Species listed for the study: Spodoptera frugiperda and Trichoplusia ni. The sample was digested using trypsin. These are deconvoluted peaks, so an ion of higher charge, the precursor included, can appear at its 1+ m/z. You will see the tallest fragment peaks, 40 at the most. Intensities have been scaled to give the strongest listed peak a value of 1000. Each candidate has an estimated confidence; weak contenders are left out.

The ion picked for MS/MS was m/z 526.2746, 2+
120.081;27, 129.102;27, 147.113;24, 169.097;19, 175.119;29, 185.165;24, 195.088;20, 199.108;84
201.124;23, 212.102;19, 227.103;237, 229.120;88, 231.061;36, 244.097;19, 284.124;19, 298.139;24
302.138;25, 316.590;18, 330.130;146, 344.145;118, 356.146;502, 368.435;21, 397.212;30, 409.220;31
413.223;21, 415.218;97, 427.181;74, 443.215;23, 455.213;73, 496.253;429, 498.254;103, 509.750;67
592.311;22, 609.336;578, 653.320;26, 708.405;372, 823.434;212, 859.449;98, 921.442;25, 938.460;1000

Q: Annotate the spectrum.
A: 175.119 [y1] | 409.220 [y3] | 496.253 [y4] | 609.336 [y5] | 708.405 [y6] | 823.434 [y7] | 938.460 [y8] | 229.120 [b2] | 344.145 [b3] | 443.215 [b4] | 592.311 [y5-17] | 921.442 [y8-17] | 201.124 [a2] | 415.218 [a4] | 231.061 [int(N(deam)D)] | 330.130 [int(N(deam)DV)] | 120.081 [imm(F)]

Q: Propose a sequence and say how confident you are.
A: LN(deam)DVISSFR [very high, 99%]

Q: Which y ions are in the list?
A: y1, y3, y4, y5, y6, y7 and y8.

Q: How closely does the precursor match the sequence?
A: Calc. m/z 526.2746, error +0.1 ppm.

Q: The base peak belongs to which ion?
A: mz=938.460; ion=y8; description=the last 8 residues (NDVISSFR), charge 1+